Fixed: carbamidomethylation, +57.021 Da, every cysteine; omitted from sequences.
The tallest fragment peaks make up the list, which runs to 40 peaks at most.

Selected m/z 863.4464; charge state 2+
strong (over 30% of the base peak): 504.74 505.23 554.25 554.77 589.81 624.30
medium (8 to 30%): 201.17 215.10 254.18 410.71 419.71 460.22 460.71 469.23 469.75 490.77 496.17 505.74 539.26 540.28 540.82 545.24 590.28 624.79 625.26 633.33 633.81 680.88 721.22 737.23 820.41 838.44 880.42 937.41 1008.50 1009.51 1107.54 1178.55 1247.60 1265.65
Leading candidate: KPTCHITVAVASLVDD
Chance of being right: 99%
Molecular formula: C74H124N20O25S
Calculated mass: 1724.8767 Da
Explained intensity: 58%
Bond coverage: 8 of 15
Protein's organism: Trichodesmium erythraeum
Neutral mass: 1724.878 Da
Ions assigned: 624.30 [b5], 737.23 [b6 +I], 838.44 [b7 +T], 937.41 [b8 +V], 1008.50 [b9 +A], 504.74 [b9(2+)], 1107.54 [b10 +V], 554.25 [b10(2+)], 1178.55 [b11 +A], 589.81 [b11(2+)], 1265.65 [b12 +S], 633.33 [b12(2+)], 469.23 [b4-18], 820.41 [b7-18], 1247.60 [b12-18], 1009.51 [b9 M+1]

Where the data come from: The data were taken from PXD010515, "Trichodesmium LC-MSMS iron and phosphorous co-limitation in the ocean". The biological material was derived from Trichodesmium erythraeum IMS101. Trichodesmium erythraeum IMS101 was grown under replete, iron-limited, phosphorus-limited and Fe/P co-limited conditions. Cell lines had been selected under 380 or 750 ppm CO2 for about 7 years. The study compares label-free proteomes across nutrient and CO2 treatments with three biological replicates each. Experimental condition: strain: IMS101. Digestion: trypsin. Note that the instrument was Orbitrap Fusion. Fragment tolerance: 0.5 m/z.